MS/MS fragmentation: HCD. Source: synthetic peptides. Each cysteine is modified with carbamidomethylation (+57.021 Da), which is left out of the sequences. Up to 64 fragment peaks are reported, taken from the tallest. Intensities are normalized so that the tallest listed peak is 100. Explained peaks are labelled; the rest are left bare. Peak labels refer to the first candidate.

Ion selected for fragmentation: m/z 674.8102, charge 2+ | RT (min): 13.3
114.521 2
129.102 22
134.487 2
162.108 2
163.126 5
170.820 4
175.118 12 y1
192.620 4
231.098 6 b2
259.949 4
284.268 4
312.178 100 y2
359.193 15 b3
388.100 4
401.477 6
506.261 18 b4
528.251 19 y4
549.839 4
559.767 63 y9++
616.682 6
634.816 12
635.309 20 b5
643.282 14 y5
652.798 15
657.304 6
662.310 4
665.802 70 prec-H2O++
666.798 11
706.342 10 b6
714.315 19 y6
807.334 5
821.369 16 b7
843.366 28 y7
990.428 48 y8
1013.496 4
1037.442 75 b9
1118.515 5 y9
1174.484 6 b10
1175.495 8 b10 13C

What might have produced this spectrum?
TEKFEADTDHR (99%)

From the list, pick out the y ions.
y1, y2, y4, y5, y6, y7, y8 and y9.

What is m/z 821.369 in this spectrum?
The annotation at m/z 821.369 is b7, which stands for the first 7 residues (TEKFEAD), charge 1+.

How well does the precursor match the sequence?
Theoretical m/z 674.8100; mass error +0.3 ppm.